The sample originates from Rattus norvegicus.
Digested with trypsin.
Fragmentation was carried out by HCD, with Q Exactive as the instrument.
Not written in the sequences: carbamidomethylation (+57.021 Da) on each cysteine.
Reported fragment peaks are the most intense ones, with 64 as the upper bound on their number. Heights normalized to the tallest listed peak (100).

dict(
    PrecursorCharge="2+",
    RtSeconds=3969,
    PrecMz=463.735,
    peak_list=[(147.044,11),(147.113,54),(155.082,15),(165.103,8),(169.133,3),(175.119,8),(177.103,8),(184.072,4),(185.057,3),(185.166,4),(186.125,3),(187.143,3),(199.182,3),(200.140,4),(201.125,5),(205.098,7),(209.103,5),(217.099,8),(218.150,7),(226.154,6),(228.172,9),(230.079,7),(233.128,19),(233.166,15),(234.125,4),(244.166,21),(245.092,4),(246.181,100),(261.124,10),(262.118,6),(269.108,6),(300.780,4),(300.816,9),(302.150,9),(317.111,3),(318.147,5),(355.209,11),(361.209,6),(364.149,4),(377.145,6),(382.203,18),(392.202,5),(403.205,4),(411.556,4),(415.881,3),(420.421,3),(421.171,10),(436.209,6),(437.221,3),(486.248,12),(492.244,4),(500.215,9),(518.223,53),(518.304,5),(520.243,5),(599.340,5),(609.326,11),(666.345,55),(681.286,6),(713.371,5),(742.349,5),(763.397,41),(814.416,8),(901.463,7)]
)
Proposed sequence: YPGFTDVK
Assignment confidence: almost certain
Modifications: none | Formula: C44H63N9O13 | Monoisotopic mass: 925.4545 Da | Explained intensity: 62% | Cleavages seen: 6 of 7 | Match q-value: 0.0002 | Organism: Rattus norvegicus | Observed mass: 925.455 Da
Matched peaks:
- 147.113: y1
- 155.082: internal PG
- 177.103: internal GF-28
- 205.098: internal GF
- 228.172: y2-18
- 233.128: a2
- 246.181: y2
- 261.124: b2
- 302.150: internal PGF
- 318.147: b3
- 361.209: y3
- 364.149: internal FTD
- 382.203: y7^2
- 421.171: internal GFTD
- 518.223: internal PGFTD
- 609.326: y5
- 666.345: y6
- 681.286: b6
- 763.397: y7